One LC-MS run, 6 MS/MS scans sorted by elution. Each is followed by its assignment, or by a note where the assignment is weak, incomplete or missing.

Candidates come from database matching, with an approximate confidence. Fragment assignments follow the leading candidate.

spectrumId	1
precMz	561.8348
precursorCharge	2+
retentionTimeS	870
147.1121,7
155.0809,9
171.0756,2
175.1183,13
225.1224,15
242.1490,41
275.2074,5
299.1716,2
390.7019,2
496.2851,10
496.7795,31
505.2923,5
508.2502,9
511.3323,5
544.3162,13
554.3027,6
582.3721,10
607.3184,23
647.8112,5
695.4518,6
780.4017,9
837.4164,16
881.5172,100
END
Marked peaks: 147.11 (y1); 225.12 (b2-NH3); 242.15 (b2); 275.21 (y2); 299.17 (b3); 496.29 (y9-H2O++); 496.78 (y9-NH3++); 505.29 (y9++); 511.33 (y4); 582.37 (y5); 695.45 (y6); 881.52 (y8)
Top candidate: LQGEIAHVKK - very strong, 98%
Calculated mass: 1121.6557 Da; Bond coverage: 8 of 9; Protein match: Keratin, type II cytoskeletal 2 epidermal (KRT2, P35908); Measured neutral mass: 1121.655 Da

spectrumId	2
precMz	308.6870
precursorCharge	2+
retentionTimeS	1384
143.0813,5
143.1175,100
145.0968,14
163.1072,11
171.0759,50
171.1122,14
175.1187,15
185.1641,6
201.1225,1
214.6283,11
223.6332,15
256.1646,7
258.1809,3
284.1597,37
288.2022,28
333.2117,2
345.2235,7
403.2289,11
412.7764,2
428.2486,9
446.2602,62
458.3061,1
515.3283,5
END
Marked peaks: nothing assigned
Top candidate: none found
Measured neutral mass: 615.359 Da

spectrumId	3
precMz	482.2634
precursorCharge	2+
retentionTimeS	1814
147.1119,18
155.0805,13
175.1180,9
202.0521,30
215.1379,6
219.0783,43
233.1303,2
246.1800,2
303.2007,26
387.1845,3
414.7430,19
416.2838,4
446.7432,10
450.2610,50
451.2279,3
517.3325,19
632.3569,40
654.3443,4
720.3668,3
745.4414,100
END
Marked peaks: nothing assigned
Top candidate: no confident match
Measured neutral mass: 962.512 Da

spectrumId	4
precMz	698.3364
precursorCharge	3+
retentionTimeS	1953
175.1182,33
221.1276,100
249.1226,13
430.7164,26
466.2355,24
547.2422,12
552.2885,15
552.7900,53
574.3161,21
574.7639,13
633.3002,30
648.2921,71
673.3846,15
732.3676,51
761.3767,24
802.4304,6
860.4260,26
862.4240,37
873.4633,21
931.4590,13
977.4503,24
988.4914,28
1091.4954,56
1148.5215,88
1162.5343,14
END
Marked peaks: 175.12 (y1); 466.24 (y8++); 732.37 (b7); 860.43 (b8); 931.46 (y8); 988.49 (b9); 1162.53 (b11)
Top candidate: ADVVM(ox)VTQQSSDGWLEGVR - strong, 90%
Calculated mass: 2091.9895 Da; Bond coverage: 5 of 18; Protein match: Rho guanine nucleotide exchange factor 5 (ARHGEF5, Q12774); Measured neutral mass: 2091.987 Da

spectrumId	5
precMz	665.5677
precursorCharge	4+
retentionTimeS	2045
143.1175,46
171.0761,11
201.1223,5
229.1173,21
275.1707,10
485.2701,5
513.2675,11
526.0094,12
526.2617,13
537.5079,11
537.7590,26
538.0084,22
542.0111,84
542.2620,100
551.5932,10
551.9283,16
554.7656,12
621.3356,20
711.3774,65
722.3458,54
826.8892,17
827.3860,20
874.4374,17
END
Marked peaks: nothing assigned
Top candidate: no reliable match
Measured neutral mass: 2658.242 Da

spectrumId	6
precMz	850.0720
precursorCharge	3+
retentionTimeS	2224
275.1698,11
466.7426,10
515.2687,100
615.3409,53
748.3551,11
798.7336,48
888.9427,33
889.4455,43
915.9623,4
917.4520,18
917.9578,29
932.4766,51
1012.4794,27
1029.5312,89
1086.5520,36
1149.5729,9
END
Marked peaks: nothing assigned
Top candidate: no peptide assigned
Measured neutral mass: 2547.194 Da

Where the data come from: Derived from Homo sapiens. Shotgun palaeoproteomics of ancient human dental calculus from Mongol-era elite individuals in permafrost burials was used to detect dietary proteins, especially milk proteins from yak, horse, cattle and sheep/goat. Calculus from 11 adult individuals was analysed, one run per individual, with no experimental groups. The sample: material: dental calculus (archaeological); extract: SP3 protein extraction, trypsin digest. The sample was digested using trypsin.